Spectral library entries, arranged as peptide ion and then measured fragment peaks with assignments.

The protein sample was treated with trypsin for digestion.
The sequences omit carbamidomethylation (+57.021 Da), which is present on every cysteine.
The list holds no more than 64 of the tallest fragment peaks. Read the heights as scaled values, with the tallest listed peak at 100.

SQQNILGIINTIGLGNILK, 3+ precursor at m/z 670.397
146.093   3
147.113   4 y1
171.113   4 internal-LG
177.112   24
181.061   8
187.144   4 y3(2+)
188.103   3 a2
198.087   5 b2-18
199.071   4 b2-17
199.125   4
200.140   3 internal-NI-28
216.098   30 b2
221.138   3
228.134   17 internal-NI
243.111   6 internal-QN
260.196   4 y2
283.177   4
284.197   9 internal-ILG
285.155   10 internal-LGN
311.171   13 internal-INT-18
329.181   4 internal-INT
339.167   3
342.178   7 internal-GLGN
356.193   8 internal-QNI
373.279   4 y3
398.239   8 internal-NILG
424.258   3
438.235   4
455.261   12
458.199   12 b4
481.276   4
487.324   3 y4
499.289   3
509.269   3
523.323   4
537.231   3
540.347   3
544.347   33 y5
554.256   4 b5-17
569.350   3 y11-18(2+)
571.282   20 b5
594.358   4
612.372   7
622.361   3
657.429   14 y6
667.343   7 b6-17
684.369   4 b6
714.450   100 y7
714.646   3
723.383   4 b7-18
724.361   13 b7-17
741.384   16 b7
827.539   35 y8
836.455   3 b8-18
837.451   14 b8-17
854.472   22 b8
928.578   15 y9
967.550   9 b9
1024.613   13 y10-18
1025.603   9 y10-17
1042.627   22 y10
1137.685   3 y11-18
1138.692   8 y11-17
1308.789   3 y13-17
Estimated confidence: confident